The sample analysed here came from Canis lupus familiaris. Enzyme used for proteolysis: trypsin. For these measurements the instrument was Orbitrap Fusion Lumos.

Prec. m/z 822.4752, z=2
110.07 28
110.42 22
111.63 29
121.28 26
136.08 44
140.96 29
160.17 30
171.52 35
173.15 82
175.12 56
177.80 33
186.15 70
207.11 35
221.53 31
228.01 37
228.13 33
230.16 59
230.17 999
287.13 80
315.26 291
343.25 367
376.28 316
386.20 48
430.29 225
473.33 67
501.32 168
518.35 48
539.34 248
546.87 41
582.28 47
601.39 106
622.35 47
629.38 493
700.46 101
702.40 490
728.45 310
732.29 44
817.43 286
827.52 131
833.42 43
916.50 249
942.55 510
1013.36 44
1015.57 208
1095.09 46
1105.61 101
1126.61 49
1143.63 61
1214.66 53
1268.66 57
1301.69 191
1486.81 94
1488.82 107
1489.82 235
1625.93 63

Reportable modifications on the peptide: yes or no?
Yes. To be listed: a TMT 6/10/11-plex tag on the N-terminus and a TMT 6/10/11-plex tag on K10.

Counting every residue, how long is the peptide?
10 residues.

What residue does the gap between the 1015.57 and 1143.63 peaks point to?
Delta = 128.06; match: glutamine (Q) (residue mass 128.06).

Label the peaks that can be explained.
376.28 -> y1 +K(+229.16); 539.34 -> y2 +Y; 702.40 -> y3 +Y; 817.43 -> y4 +D; 916.50 -> y5 +V; 1015.57 -> y6 +V; 1143.63 -> y7 +Q; 1214.66 -> y8 +A; 1301.69 -> y9 +S; 343.25 -> b1 +(+229.16)-I; 430.29 -> b2 +S; 501.32 -> b3 +A; 629.38 -> b4 +Q; 728.45 -> b5 +V; 827.52 -> b6 +V; 942.55 -> b7 +D; 1105.61 -> b8 +Y; 1126.61 -> y7-NH3; 315.26 -> a1; 473.33 -> a3; 601.39 -> a4; 700.46 -> a5; 228.13 -> internal QV; 287.13 -> internal SAQ; 386.20 -> internal SAQV; 136.08 -> immonium Y; 230.17 -> cleaved tag

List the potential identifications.
(+229.16)-ISAQVVDYYK(+229.16) (confident)

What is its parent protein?
Tyrosine-protein phosphatase non-receptor type 23 (PTPN23, A0A8C0SPS3), residues 206 to 215.

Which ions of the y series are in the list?
y1, y2, y3, y4, y5, y6, y7, y8 and y9.

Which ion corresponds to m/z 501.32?
The ion observed at m/z 501.32 is b3. It represents the first 3 residues (ISA), charge 1+.